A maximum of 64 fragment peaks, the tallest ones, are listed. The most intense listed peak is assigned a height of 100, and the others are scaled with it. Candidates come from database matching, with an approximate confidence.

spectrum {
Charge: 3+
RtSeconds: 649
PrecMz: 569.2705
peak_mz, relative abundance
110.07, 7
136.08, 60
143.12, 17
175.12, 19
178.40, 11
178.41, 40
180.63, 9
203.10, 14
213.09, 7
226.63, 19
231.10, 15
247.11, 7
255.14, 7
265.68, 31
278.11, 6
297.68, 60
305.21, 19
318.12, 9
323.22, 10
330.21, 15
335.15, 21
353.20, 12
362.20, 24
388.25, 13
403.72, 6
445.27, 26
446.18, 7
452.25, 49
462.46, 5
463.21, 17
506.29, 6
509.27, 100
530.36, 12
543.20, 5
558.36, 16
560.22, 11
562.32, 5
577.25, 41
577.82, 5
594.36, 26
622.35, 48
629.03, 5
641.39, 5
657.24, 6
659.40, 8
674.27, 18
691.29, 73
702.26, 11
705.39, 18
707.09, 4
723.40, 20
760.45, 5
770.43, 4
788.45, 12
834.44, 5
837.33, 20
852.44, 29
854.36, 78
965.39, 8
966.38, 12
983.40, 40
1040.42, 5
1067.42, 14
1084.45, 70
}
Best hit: (+304.21)-M(+15.99)GITEYNNQC(+57.02)R
Confidence: firm, 99%
Modified residues: a TMTpro tag on the N-terminus, oxidation on M1 and carbamidomethylation on C10 | Molecular formula: C63[13C]7H113N19[15N]2O24S2 | Calculated mass: 1704.7884 Da | Precursor mass error: +0.7 ppm | Matched intensity: 72% | Bond coverage: 10 of 10 | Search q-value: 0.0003 | Source protein: Isoleucine--tRNA ligase, cytoplasmic (IARS1, P41252) | Residues: 111-121 | Order not shown by the fragments: none
Peak assignments: 136.08 -> imm(Y); 175.12 -> y1; 203.10 -> internal TE-CO; 213.09 -> internal TE-H2O; 231.10 -> internal TE; 278.11 -> internal YN; 305.21 -> cleaved tag; 318.12 -> y2-NH3; 335.15 -> y2; 445.27 -> b2-CH4SO; 446.18 -> y3-NH3; 452.25 -> b1; 463.21 -> y3; 509.27 -> b2; 558.36 -> b3-CH4SO; 560.22 -> y4-NH3; 577.25 -> y4; 594.36 -> a3; 622.35 -> b3; 659.40 -> b4-CH4SO; 674.27 -> y5-NH3; 691.29 -> y5; 705.39 -> b4-H2O; 723.40 -> b4; 788.45 -> b5-CH4SO; 834.44 -> b5-H2O; 837.33 -> y6-NH3; 852.44 -> b5; 854.36 -> y6; 965.39 -> y7-H2O; 966.38 -> y7-NH3; 983.40 -> y7; 1067.42 -> y8-NH3; 1084.45 -> y8

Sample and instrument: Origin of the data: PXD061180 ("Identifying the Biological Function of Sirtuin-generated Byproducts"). In terms of species, the sample is from Homo sapiens. Sample details: strain: HCT116; material: cell lysate; extract: soluble fraction after 48-58 °C heat gradient; multiplexed treatments: water control, O-acetyl-ADP-ribose, ADP-ribose, nicotinamide, NAD, AMP (1 mM each). The enzyme used for digestion was trypsin. Run on Orbitrap Fusion Lumos, fragmented with HCD.